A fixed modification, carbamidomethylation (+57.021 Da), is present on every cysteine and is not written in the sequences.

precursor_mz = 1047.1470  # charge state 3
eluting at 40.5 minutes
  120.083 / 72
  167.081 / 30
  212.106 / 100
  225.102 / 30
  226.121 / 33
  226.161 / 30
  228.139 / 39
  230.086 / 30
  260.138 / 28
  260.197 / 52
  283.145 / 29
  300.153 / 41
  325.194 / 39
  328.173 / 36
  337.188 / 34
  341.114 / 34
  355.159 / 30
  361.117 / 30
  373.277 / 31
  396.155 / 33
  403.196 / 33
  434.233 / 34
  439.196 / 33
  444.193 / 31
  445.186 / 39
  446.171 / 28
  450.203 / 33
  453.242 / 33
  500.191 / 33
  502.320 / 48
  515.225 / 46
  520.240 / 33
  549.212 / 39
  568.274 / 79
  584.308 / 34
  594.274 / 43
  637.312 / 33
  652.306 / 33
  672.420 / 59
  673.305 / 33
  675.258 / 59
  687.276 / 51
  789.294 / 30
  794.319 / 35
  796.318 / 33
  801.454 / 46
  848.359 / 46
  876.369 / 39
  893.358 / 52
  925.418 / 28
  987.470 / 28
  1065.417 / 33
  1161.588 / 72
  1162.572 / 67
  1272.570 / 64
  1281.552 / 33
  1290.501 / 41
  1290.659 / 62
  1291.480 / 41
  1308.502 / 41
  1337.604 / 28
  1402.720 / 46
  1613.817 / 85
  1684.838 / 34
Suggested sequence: YGLDACNVGDEGGFAPNIQDNMEGLELLK (prob. 90%)
Modified residues: only the fixed ones
Theoretical neutral mass: 3138.4274 Da
Matched intensity: 38%
Bond coverage: 12 of 28
From protein: Enolase (TASK_LOCUS2055, A0A0R3VXB0)
Location: 200-228
Measured neutral mass: 3138.419 Da
Ions assigned: y2 +LK = 260.197 | y3 +L = 373.277 | y4 +E = 502.320 | y6 +GL = 672.420 | y10 = 1161.588 | y12 +IQ = 1402.720 | y14 +PN = 1613.817 | y15 +A = 1684.838 | b5 = 520.240 | b7 +CN = 794.319 | b10 +VGD = 1065.417 | b13 +EGG = 1308.502 | y25-NH3^2+ = 1337.604 | b8-NH3 = 876.369 | b13-H2O = 1290.501 | b13-NH3 = 1291.480 | int. LDA = 300.153 | int. DNM = 361.117 | int. ACNV = 445.186 | int. PNIQ = 453.242 | int. PNIQD = 568.274 | immonium F = 120.083

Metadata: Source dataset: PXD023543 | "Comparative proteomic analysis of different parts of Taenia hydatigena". The biological material was derived from Taenia hydatigena. The proteins were cleaved with trypsin. The spectra were recorded on TripleTOF 5600.